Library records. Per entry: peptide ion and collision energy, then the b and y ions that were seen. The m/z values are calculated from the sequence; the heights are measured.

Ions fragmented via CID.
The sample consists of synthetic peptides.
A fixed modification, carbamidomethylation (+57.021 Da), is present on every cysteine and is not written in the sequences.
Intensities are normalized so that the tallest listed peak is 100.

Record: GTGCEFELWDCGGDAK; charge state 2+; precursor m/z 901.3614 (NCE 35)
333.177	3	y3+
376.129	2	b4+
390.198	5	y4+
447.220	10	y5+
505.171	5	b5+
607.250	47	y6+
649.280	1	y11++
652.240	7	b6+
713.801	1	y12++
722.277	100	y7+
781.282	10	b7+
793.816	7	y13++
822.327	17	y14++
872.851	2	y15++
894.366	2	b8+
908.357	78	y8+
1021.441	79	y9+
1080.446	31	b9+
1150.483	53	y10+
1195.472	26	b10+
1297.552	45	y11+
1355.503	6	b11+
1412.525	2	b12+
1426.594	17	y12+
1469.546	2	b13+
1584.573	16	b14+
1586.625	1	y13+
1655.610	6	b15+

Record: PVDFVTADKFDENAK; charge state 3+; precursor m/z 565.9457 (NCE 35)
197.128	6	b2+
312.155	7	b3+
332.193	3	y3+
362.169	4	y6++
426.217	8	y7++
459.224	5	b4+
461.235	7	y4+
483.730	3	y8++
519.249	5	y9++
558.292	2	b5+
569.772	2	y10++
576.262	5	y5+
618.301	7	b11++
619.307	14	y11++
659.340	5	b6+
682.822	1	b12++
692.841	24	y12++
723.331	18	y6+
730.377	2	b7+
739.844	1	b13++
750.354	100	y13++
775.362	4	b14++
799.888	55	y14++
845.404	5	b8+
851.426	3	y7+
966.453	4	y8+
1037.490	2	y9+
1138.537	4	y10+

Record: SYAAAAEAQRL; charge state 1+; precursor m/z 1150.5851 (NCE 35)
393.177	3	b4+
416.262	4	y3+
464.214	4	b5+
487.299	53	y4+
535.251	6	b6+
616.341	6	y5+
664.294	14	b7+
687.378	7	y6+
735.331	12	b8+
758.416	11	y7+
829.453	12	y8+
863.389	7	b9+
900.490	17	y9+
1019.490	100	b10+
1063.553	4	y10+